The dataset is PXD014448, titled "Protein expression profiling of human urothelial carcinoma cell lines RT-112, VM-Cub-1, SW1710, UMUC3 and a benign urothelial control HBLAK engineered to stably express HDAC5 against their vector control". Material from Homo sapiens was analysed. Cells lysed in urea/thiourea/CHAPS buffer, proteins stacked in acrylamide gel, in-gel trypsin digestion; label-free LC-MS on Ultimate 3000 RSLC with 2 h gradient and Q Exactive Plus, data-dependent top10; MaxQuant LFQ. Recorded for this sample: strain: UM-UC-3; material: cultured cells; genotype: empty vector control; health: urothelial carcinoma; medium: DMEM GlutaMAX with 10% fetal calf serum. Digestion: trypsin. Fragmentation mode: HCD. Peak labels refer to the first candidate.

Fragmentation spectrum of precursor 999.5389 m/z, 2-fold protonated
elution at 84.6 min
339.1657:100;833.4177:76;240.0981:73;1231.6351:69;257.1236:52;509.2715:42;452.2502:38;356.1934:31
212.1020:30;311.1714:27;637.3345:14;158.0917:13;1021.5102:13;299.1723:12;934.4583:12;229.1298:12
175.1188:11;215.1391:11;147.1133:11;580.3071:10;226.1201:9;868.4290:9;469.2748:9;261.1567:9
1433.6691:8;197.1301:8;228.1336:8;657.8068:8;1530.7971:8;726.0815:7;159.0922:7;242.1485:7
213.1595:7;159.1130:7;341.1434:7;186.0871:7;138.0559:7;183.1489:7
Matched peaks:
- 147.1133: y1
- 261.1567: y2
- 833.4177: y7
- 934.4583: y8
- 1021.5102: y9
- 1231.6351: y11
- 186.0871: b1
- 257.1236: b2
- 356.1934: b3
- 469.2748: b4
- 240.0981: b2-NH3
- 339.1657: b3-NH3
- 452.2502: b4-NH3
- 509.2715: b5-NH3
- 580.3071: b6-NH3
- 637.3345: b7-NH3
- 158.0917: a1
- 229.1298: a2
- 197.1301: TI-H2O internal
- 213.1595: VL internal
- 215.1391: TI internal
- 228.1336: IN internal
- 242.1485: LGA internal
- 299.1723: LGAG internal
Proposed sequence: [Carbamidomethyl]-QAVLGAGLPISTPC[Carbamidomethyl]TTINK
Confidence: less likely, 30%